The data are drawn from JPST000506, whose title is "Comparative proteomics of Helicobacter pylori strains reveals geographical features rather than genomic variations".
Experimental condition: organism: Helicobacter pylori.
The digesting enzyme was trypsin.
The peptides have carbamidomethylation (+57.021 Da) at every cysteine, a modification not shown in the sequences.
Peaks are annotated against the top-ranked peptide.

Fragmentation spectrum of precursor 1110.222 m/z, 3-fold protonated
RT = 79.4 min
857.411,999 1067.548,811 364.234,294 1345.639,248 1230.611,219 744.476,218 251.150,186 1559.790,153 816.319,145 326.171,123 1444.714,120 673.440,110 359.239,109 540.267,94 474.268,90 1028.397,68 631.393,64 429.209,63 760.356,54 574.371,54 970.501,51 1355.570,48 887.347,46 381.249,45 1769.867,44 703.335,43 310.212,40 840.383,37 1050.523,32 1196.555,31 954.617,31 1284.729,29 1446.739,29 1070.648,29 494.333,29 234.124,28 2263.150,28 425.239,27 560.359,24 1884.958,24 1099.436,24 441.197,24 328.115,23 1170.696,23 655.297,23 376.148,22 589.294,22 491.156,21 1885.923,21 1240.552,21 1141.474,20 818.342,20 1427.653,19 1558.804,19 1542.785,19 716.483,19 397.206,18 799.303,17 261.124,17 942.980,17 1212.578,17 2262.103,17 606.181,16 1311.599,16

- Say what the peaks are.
  359.239 is y3; 474.268 is y4; 589.294 is y5; 703.335 is y6; 760.356 is y7; 857.411 is y8; 429.209 is y8^2; 970.501 is y9; 1067.548 is y10; 1230.611 is y11; 1345.639 is y12; 1769.867 is y16; 251.150 is b2; 364.234 is b3; 574.371 is b5; 673.440 is b6; 744.476 is b7; 954.617 is b9; 1170.696 is b11; 1284.729 is b12; 1559.790 is b14; 1884.958 is b17; 942.980 is b17^2; 2262.103 is b20; 840.383 is y8-NH3; 1050.523 is y10-NH3; 716.483 is a7; 261.124 is internal YP; 310.212 is internal PIV; 326.171 is internal PLD; 328.115 is internal DPD; 376.148 is internal DYP; 381.249 is internal PIVA; 397.206 is internal APLD; 425.239 is internal PDLV; 441.197 is internal DPDL; 491.156 is internal DTNC; 540.267 is internal PDLVD

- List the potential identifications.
  LHIPIVAPLDTNCDPDLVDYPIPGNDDAIR (almost certain, 99%)